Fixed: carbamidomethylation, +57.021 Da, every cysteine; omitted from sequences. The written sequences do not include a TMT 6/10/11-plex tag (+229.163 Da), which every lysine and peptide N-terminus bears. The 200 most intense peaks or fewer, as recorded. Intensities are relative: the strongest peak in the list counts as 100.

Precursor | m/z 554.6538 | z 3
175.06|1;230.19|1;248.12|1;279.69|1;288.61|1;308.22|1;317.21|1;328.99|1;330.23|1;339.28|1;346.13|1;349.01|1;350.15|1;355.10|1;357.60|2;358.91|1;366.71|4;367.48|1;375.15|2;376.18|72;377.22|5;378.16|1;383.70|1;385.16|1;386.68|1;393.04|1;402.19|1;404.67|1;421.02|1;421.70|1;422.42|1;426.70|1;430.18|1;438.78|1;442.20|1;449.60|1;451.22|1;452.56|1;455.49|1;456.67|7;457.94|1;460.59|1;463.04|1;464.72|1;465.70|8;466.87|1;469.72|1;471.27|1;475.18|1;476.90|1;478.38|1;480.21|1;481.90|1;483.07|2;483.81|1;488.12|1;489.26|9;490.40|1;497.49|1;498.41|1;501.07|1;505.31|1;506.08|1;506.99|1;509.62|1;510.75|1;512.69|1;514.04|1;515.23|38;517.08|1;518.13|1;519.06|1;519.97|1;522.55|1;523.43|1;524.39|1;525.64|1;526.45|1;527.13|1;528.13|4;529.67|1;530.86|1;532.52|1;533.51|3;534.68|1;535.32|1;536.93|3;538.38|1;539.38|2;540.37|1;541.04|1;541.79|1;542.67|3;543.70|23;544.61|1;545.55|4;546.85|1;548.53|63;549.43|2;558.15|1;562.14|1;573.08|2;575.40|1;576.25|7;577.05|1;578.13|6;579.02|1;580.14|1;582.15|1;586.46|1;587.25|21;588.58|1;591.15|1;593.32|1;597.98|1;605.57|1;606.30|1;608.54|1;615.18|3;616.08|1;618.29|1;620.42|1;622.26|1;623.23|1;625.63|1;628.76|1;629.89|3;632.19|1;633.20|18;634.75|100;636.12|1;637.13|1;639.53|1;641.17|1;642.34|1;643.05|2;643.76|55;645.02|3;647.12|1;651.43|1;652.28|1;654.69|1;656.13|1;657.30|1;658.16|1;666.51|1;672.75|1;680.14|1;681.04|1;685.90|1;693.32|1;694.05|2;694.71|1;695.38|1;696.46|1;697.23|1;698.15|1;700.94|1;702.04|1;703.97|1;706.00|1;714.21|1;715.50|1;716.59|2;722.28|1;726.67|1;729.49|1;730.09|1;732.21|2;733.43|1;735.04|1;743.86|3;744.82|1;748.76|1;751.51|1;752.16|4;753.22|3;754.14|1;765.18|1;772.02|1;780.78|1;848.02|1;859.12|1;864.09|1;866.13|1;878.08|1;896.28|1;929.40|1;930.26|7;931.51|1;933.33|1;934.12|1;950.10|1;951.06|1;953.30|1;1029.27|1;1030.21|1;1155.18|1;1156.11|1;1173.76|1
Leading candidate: GQLEDSAVGSLK
P(correct): 0.99
Modifications: only the fixed ones | Molecular formula: C66[13C]8H126N16[15N]2O24 | Calculated mass: 1660.9401 Da | Mass error: -0.3 ppm | Backbone bonds with an ion: 6 of 11 | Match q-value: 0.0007 | From protein: Sorting nexin-16 (Snx16, Q8C080) | Protein's organism: Mus musculus | Measured neutral mass: 1660.940 Da
Fragment annotation:
* 634.75 = b11-H2O++
* 376.18 = y1
* 548.53 = prec-H2O+++
* 643.76 = b11++
* 515.23 = b8++
* 543.70 = b9++
* 587.25 = b10++
* 633.20 = y4
* 489.26 = y2
* 465.70 = b7++
* 456.67 = b7-H2O++
* 930.26 = b7
* 576.25 = y3
* 578.13 = b10-H2O++
* 377.22 = y1 isotope
* 528.13 = b3
* 366.71 = y5++
* 732.21 = y5
* 490.40 = y2 isotope

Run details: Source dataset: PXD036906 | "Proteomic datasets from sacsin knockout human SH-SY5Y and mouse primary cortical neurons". The sample was prepared from Mus musculus. The protease used was trypsin. MS2 fragmentation method: CID. Fragment m/z values are accurate only to about 0.5.